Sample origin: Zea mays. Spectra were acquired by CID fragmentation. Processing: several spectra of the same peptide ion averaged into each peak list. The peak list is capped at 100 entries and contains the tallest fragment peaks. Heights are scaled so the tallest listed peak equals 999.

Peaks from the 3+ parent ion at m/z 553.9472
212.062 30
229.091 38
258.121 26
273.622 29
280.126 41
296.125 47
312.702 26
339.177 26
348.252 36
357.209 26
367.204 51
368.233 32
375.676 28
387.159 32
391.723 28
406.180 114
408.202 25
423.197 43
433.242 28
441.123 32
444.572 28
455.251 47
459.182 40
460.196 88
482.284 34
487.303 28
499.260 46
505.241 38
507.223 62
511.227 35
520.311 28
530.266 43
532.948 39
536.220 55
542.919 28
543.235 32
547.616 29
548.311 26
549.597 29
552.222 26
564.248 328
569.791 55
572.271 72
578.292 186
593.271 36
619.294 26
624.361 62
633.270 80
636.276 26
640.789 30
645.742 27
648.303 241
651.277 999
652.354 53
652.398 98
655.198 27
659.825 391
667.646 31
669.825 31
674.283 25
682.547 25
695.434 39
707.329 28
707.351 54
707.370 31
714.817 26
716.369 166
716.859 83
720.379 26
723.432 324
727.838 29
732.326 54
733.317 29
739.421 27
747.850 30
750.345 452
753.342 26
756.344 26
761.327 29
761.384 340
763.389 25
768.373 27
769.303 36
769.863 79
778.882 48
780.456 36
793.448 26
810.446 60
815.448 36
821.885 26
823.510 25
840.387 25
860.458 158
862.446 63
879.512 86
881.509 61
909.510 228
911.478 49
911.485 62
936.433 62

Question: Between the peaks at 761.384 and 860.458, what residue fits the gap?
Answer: The gap is 99.074, which matches valine (V), residue mass 99.068.

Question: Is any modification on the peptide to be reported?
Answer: Yes. To be listed: carbamidomethylation on C13.

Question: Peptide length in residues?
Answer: Residue count: 14.

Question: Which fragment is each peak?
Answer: 406.180 = y3, 648.303 = y5, 761.384 = y6, 860.458 = y7, 499.260 = y8^2, 578.292 = y10^2, 659.825 = y11^2, 716.369 = y12^2, 229.091 = b2, 505.241 = b4, 569.791 = y10-NH3^2, 707.370 = y12-H2O^2, 212.062 = b2-NH3, 619.294 = b11-NH3^2, 716.859 = y12^2 M+1

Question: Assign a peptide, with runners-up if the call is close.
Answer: NNIYGTHVLLEAC(cam)R
Probability correct: 0.99

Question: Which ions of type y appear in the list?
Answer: y3, y5, y6, y7, y8, y10, y11 and y12.